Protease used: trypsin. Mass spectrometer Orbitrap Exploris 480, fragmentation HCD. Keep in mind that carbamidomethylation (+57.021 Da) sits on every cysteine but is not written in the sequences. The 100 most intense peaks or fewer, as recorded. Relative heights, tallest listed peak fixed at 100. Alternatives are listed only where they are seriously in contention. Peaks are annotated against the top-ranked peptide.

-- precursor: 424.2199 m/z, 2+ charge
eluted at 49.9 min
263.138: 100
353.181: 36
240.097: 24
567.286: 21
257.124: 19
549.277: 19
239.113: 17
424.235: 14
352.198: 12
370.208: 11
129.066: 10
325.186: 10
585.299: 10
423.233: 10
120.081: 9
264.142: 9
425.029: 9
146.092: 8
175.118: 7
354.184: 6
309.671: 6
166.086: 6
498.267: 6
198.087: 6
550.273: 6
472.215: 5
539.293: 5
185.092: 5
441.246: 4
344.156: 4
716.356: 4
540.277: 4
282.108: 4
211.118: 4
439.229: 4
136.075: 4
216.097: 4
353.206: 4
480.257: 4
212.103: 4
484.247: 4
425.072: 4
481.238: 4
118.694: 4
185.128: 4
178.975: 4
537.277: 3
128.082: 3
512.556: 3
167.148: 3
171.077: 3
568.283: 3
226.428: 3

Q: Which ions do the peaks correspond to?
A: 166.086 (y1 +F), 263.138 (y2 +P), 257.124 (b2 +QQ), 370.208 (b3 +L), 441.246 (b4 +A), 498.267 (b5 +G), 585.299 (b6 +S), 239.113 (b2-18), 240.097 (b2-17), 352.198 (b3-18), 353.181 (b3-17), 480.257 (b5-18), 481.238 (b5-17), 567.286 (b6-18), 129.066 (internal AG), 185.092 (internal SP), 185.128 (internal LA), 198.087 (internal AGS-18), 216.097 (internal AGS), 120.081 (immonium F), 264.142 (y2 iso1), 354.184 (b3-17 iso1)

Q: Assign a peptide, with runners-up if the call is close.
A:
- QQLAGSPF 0.99